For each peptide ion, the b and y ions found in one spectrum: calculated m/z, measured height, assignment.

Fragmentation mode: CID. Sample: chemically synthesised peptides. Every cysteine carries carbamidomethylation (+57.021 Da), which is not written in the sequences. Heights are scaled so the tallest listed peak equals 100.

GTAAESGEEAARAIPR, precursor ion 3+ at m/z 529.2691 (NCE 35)
-----
159.076|3% [b2]
175.119|2% [y1]
230.114|5% [b3]
272.172|4% [y2]
301.151|10% [b4]
306.701|3% [y5²⁺]
342.219|6% [y6²⁺]
377.738|4% [y7²⁺]
385.256|2% [y3]
430.193|18% [b5]
442.259|16% [y8²⁺]
456.293|4% [y4]
506.780|18% [y9²⁺]
517.225|46% [b6]
535.291|37% [y10²⁺]
565.757|6% [b12²⁺]
574.247|1% [b7]
578.807|66% [y11²⁺]
601.276|2% [b13²⁺]
612.394|2% [y5]
643.328|64% [y12²⁺]
657.818|2% [b14²⁺]
678.847|93% [y13²⁺]
683.431|5% [y6]
703.289|2% [b8]
714.365|100% [y14²⁺]
832.332|2% [b9]
-----

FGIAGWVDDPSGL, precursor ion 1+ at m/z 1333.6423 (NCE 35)
-----
373.208|1% [y4]
389.218|1% [b4]
488.235|2% [y5]
603.262|2% [y6]
632.319|13% [b6]
702.330|10% [y7]
731.388|19% [b7]
846.414|26% [b8]
888.410|10% [y8]
945.431|15% [y9]
961.441|100% [b9]
1016.468|15% [y10]
1058.494|1% [b10]
1129.552|5% [y11]
1145.526|17% [b11]
1186.574|1% [y12]
1202.548|28% [b12]
-----

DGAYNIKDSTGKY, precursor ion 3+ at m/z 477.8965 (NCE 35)
-----
173.056|12% [b2]
182.081|10% [y1]
234.626|3% [y4²⁺]
244.093|14% [b3]
278.142|3% [y5²⁺]
310.176|3% [y2]
335.656|1% [y6²⁺]
367.198|10% [y3]
381.693|3% [b7²⁺]
399.703|15% [y7²⁺]
407.156|4% [b4]
456.245|15% [y8²⁺]
468.245|17% [y4]
513.267|24% [y9²⁺]
521.199|1% [b5]
533.246|2% [b10²⁺]
555.277|6% [y5]
561.757|1% [b11²⁺]
594.798|100% [y10²⁺]
625.804|6% [b12²⁺]
630.317|45% [y11²⁺]
634.283|8% [b6]
658.828|17% [y12²⁺]
670.304|12% [y6]
-----

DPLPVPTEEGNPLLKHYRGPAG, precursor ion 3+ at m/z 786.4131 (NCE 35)
-----
326.171|5% [b3]
522.292|3% [b5]
690.381|1% [y13²⁺]
757.374|2% [y7]
918.474|44% [y17²⁺]
968.008|4% [y18²⁺]
1016.534|100% [y19²⁺]
1073.076|3% [y20²⁺]
-----

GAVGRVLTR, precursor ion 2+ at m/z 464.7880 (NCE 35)
-----
175.119|100% [y1]
228.134|11% [b3]
276.167|33% [y2]
285.156|4% [b4]
322.714|7% [y5²⁺]
327.208|2% [b7²⁺]
351.224|11% [y6²⁺]
389.251|48% [y3]
400.759|24% [y7²⁺]
436.277|9% [y8²⁺]
441.257|41% [b5]
488.319|93% [y4]
540.325|20% [b6]
644.420|4% [y5]
653.409|72% [b7]
701.442|9% [y6]
754.457|93% [b8]
-----

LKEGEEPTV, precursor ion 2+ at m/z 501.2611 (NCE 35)
-----
214.629|1% [b4²⁺]
219.134|18% [y2]
242.186|50% [b2]
316.187|83% [y3]
343.671|4% [b6²⁺]
371.229|12% [b3]
392.198|4% [b7²⁺]
428.250|22% [b4]
442.722|57% [b8²⁺]
445.229|37% [y4]
557.293|55% [b5]
574.272|3% [y5]
631.293|5% [y6]
686.336|85% [b6]
760.336|100% [y7]
783.388|7% [b7]
884.436|39% [b8]
888.431|9% [y8]
-----